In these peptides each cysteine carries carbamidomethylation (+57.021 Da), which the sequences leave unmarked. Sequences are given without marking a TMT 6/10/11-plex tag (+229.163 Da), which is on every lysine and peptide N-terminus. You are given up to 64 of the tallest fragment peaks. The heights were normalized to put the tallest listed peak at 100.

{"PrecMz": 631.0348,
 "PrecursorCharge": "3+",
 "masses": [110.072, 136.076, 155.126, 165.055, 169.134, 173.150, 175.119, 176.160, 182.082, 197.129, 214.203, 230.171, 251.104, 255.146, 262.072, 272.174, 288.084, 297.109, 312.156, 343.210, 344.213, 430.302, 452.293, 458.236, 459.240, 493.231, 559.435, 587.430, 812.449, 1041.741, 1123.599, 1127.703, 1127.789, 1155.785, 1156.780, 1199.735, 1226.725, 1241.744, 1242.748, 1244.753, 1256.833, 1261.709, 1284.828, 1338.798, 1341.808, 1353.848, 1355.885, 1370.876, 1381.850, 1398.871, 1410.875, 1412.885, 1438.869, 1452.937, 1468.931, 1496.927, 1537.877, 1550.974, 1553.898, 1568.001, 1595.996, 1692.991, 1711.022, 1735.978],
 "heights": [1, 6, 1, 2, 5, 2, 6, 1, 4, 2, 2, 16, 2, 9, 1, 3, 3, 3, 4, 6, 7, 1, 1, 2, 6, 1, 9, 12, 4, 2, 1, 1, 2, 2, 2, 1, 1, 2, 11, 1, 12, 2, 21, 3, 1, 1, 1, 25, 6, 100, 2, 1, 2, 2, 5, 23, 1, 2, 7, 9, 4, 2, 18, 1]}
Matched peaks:
1398.871  b6
1370.876  a6
1284.828  b5
230.171  whole tag
1256.833  a5
587.430  b1
559.435  a1
1381.850  b6-NH3
136.076  imm. Y
169.134  internal PV-CO
812.449  internal PKNEN
182.082  y1
312.156  internal PVD
297.109  y2
1156.780  b4 isotope
197.129  internal PV
1692.991  b9-NH3
1155.785  b4
1127.789  a4
1041.741  b3
493.231  y4
Peptide call: KPKNENPVDY
Estimated confidence: 99%
Chemical formula: C77[13C]12H142N17[15N]3O24
Monoisotopic mass: 1890.0819 Da
Precursor error: +0.3 ppm
Matched intensity: 60%
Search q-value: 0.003
Source protein: Interleukin enhancer-binding factor 3 (ILF3, Q12906)
Position in protein: 346-355
Specificity: one end was not made by the enzyme
Stretches of unproven order: P2-K3, P7-V8

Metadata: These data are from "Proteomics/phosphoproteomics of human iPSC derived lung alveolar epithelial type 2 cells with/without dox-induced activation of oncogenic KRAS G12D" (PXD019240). The analysed material came from Homo sapiens. Sample details: strain: iPSC line with NKX2-1 GFP and SFTPC tdTomato reporters; material: iPSC-derived alveolar epithelial type 2 cells; genotype: doxycycline-inducible KRAS G12D in AAVS1; extract: whole proteome; tmt mix: doxycycline vs vehicle. Proteins were subjected to digestion with trypsin. Measured on Q Exactive HF-X. Peaks come from MaxQuant's processed lists, in which most multiply charged fragments are given as 1+.